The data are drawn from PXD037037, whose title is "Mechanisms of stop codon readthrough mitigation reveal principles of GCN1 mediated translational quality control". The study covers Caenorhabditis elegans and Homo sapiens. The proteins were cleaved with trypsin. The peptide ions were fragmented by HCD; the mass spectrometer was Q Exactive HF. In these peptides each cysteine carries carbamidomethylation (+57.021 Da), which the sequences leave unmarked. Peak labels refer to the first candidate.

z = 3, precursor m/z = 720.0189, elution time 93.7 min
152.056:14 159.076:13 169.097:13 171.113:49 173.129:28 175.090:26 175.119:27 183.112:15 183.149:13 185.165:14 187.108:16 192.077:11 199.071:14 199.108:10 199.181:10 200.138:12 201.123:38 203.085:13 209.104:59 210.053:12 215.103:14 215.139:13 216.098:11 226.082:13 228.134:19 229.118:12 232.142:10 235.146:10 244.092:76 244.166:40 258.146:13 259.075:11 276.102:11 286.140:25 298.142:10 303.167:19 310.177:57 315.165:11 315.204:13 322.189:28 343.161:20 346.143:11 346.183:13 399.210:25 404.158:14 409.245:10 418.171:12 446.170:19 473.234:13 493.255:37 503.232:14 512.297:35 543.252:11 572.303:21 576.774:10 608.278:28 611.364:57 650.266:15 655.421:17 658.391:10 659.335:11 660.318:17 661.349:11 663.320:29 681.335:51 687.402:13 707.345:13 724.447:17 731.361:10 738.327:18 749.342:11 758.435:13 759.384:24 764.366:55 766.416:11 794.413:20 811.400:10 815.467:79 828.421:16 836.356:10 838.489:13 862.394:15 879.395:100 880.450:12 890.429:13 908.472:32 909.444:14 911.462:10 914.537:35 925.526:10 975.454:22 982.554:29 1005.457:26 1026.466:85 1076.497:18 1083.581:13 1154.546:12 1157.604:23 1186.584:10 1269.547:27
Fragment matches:
209.104: b2
310.177: y2
322.189: b3
409.245: y3
572.303: y4
663.320: b7-H2O
681.335: b7
794.413: b8
811.400: y6-NH3
828.421: y6
890.429: y14(2+)
908.472: b9
911.462: y7-CH4SO
975.454: y7
1186.584: y9-CH4SO
Peptide: AHLGSTNLNFQM(ox)QQYVYK, probability 99%
PTMs: oxidation on M12
Formula: C96H144N26O29S
Theoretical neutral mass: 2157.0313 Da
Error: +1.6 ppm
Cleavages seen: 11 of 17
Protein match: Small ribosomal subunit protein uS2 (rps-0, P46769)
Residues: 23-40
Taxon: Caenorhabditis elegans
Neutral mass: 2157.035 Da
Peptide ends: one end was not made by the enzyme